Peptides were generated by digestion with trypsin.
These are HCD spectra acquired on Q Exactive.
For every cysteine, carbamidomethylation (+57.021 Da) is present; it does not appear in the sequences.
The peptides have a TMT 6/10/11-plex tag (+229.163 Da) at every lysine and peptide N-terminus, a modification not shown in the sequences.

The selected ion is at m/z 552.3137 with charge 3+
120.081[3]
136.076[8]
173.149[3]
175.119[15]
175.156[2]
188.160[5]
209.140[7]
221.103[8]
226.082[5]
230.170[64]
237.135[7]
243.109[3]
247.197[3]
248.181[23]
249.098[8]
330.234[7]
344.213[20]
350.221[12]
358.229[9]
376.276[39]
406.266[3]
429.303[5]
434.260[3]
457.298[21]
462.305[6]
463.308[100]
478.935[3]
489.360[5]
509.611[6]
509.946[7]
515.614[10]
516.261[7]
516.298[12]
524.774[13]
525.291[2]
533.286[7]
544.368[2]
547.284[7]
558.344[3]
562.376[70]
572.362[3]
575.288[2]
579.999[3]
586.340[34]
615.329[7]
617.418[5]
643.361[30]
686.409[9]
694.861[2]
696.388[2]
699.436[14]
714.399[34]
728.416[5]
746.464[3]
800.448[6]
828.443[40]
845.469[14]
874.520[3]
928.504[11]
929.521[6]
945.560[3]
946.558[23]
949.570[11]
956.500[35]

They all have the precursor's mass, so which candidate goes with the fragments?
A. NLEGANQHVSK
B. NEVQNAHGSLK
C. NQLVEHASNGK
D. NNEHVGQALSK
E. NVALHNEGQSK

A fits best. Number of matched b and y ions: 13 for A, 3 for B, 2 for C, 3 for D and 3 for E.

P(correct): 99%
Annotation: y2 463.308; y3 562.376; intact tag 230.170; b6 828.443; y1 376.276; b7 956.500; b5 714.399; b3 586.340; b4 643.361; b2 457.298; b1 344.213; y4 699.436; y4(2+) 350.221; a7 928.504; a5 686.409; b8(2+) 547.284; internal HV-CO 209.140; internal HV 237.135; a6 800.448; a2 429.303; internal NQ 243.109; a3 558.344; b5-H2O 696.388; y3-H2O 544.368